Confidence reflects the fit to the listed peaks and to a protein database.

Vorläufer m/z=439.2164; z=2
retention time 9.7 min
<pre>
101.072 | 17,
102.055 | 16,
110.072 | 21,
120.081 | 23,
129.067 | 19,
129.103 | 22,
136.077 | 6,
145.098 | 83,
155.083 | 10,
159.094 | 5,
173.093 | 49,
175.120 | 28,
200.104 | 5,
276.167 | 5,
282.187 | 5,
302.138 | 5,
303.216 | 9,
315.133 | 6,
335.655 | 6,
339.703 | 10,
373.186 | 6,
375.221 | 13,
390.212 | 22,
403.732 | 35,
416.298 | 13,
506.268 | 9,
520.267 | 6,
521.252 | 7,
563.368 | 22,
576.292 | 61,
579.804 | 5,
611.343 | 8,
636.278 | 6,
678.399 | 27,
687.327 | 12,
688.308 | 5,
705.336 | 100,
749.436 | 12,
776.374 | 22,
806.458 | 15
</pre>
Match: TAEWNTR
Reliability: secure, 99%
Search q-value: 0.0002
Protein: Amino acid/polyamine transporter I (DEACI_2557, A0A8S0Y3H6)
Protein's organism: Acididesulfobacillus acetoxydans
Observed mass: 876.418 Da
Stretches of unproven order: none
Fragment ions:
imm E: 102.055
a2: 145.098
b2-H2O: 155.083
imm W: 159.094
b2: 173.093
y1: 175.120
y2: 276.167
b3: 302.138
y3-NH3: 373.186
y3: 390.212
y4: 576.292
y5-H2O: 687.327
y5-NH3: 688.308
y5: 705.336
y6: 776.374

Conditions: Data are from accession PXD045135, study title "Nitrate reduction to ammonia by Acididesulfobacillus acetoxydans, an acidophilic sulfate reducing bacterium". Biological source: Acididesulfobacillus acetoxydans. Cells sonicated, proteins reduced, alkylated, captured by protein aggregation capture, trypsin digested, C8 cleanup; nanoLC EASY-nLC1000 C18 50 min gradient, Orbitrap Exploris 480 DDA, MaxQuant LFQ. The sample: strain: DSM 29876; material: cells; medium: anoxic basal medium with glycerol and yeast extract; time: mid-exponential phase; treatment: sulfate as electron acceptor (20 mM sulfate). Proteins were cut into peptides with trypsin. Precursors were fragmented using HCD; instrument: Orbitrap Exploris 480.